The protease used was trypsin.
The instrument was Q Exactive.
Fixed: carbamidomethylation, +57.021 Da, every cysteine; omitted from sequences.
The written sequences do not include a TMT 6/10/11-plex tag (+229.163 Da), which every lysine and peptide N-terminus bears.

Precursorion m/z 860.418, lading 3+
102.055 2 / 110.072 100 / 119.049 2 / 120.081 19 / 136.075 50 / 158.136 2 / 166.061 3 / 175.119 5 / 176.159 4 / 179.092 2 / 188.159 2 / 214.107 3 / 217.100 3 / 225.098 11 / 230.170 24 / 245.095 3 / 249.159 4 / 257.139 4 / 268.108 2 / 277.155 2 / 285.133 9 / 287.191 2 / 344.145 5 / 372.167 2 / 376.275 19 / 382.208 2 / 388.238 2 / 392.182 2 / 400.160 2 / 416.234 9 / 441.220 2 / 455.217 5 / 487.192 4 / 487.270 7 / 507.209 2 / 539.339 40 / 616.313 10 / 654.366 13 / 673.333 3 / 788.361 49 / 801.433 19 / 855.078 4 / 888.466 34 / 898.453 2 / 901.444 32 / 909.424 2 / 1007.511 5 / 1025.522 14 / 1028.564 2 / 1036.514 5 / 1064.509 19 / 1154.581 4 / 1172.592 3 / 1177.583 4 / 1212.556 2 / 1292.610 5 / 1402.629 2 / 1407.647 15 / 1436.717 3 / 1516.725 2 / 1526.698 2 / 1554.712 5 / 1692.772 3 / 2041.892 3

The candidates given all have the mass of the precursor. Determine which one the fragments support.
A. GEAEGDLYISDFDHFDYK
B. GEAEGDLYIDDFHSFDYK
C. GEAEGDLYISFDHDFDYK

B, i.e. GEAEGDLYIDDFHSFDYK. b and y ions that find a matching peak: 15 for A, 19 for B and 15 for C.

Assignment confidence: 0.99
Peak labels: 110.072 -> imm H; 136.075 -> imm Y; 788.361 -> b6; 539.339 -> y2; 888.466 -> y5; 901.444 -> b7; 230.170 -> tag ion; 120.081 -> imm F; 801.433 -> y4; 1064.509 -> b8; 376.275 -> y1; 1407.647 -> b11; 1025.522 -> y6; 654.366 -> y3; 225.098 -> internal HS; 616.313 -> b4; 416.234 -> b2; 285.133 -> internal FH; 487.270 -> b3; 1036.514 -> a8; 344.145 -> internal IDD; 1292.610 -> b10; 1554.712 -> b12; 1007.511 -> y6-H2O; 1177.583 -> b9; 257.139 -> internal FH-CO; 249.159 -> internal LY-CO; 1154.581 -> y7-H2O; 487.192 -> internal DFHS; 673.333 -> b5; 1172.592 -> y7; 287.191 -> b1; 372.167 -> internal FHS; 388.238 -> a2; 392.182 -> internal DLY; 277.155 -> internal LY; 507.209 -> internal YIDD; 102.055 -> imm E; 400.160 -> internal DFH